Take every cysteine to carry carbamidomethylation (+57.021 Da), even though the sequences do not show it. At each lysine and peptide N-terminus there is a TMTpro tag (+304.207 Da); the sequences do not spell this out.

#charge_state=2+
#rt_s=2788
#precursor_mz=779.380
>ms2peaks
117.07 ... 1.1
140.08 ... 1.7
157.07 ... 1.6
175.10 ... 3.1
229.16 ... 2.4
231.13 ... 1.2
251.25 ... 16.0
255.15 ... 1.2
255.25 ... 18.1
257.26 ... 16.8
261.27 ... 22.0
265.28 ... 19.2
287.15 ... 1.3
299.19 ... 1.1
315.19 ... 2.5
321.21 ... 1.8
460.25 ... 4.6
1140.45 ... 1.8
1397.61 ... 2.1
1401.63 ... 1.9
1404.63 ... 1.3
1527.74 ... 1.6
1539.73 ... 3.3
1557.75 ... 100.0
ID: LCSSGSSDTSPR
Match confidence: 0.60
Close rivals: something unlisted (0.40)
Fragment ions:
- 460.25: y4+
- 1140.45: y11+
- 255.15: y2-NH3+
- 1557.75: precursor+

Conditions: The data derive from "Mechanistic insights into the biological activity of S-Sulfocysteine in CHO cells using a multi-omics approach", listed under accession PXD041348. Source species: Cricetulus griseus. Digestion of the proteins employed trypsin. Tandem mass spectra were obtained on timsTOF Pro.